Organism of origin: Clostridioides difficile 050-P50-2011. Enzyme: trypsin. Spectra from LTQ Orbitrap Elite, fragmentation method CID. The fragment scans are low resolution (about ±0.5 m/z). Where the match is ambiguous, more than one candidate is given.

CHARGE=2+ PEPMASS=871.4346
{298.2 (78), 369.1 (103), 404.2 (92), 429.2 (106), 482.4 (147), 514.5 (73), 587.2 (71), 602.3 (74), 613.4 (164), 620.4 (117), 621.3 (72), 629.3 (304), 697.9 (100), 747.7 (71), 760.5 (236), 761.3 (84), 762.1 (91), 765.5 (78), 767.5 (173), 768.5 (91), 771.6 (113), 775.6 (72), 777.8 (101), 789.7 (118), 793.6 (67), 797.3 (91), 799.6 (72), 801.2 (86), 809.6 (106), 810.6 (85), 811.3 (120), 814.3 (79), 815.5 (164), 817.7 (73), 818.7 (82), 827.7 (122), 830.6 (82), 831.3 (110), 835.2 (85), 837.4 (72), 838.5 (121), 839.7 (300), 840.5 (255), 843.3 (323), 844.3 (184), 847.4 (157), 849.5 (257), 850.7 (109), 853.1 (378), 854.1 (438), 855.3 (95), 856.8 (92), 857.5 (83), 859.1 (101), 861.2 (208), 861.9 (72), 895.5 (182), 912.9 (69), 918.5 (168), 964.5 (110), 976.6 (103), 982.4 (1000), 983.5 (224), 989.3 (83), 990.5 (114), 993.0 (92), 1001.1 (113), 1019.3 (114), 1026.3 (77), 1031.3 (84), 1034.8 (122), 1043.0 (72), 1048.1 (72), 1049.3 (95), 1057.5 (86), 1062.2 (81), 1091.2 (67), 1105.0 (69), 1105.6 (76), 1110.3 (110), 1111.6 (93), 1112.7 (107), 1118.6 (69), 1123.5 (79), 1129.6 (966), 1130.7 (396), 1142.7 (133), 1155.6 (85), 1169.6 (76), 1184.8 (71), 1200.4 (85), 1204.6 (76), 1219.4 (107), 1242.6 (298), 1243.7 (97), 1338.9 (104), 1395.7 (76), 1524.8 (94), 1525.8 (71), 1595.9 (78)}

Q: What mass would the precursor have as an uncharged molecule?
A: 1740.855 Da; that is (m/z − 1.00728) times 2.

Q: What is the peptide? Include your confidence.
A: LSLDALFSQM(ox)SEGSIK (almost certain, 99%)

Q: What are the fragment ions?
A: y4 = 404.2, b4 = 429.2, b5-H2O = 482.4, y6-H2O = 602.3, b6 = 613.4, y6 = 620.4, b7 = 760.5, y7 = 767.5, y7 isotope = 768.5, y14(2+) = 771.6, b8 = 847.4, y8 = 895.5, y9-H2O = 964.5, y9 = 982.4, y9 isotope = 983.5, b10-NH3 = 1105.6, y10-H2O = 1111.6, y10 = 1129.6, y10 isotope = 1130.7, y11 = 1242.6, y11 isotope = 1243.7, b13 = 1395.7, y14-NH3 = 1524.8, y14-NH3 isotope = 1525.8, b15 = 1595.9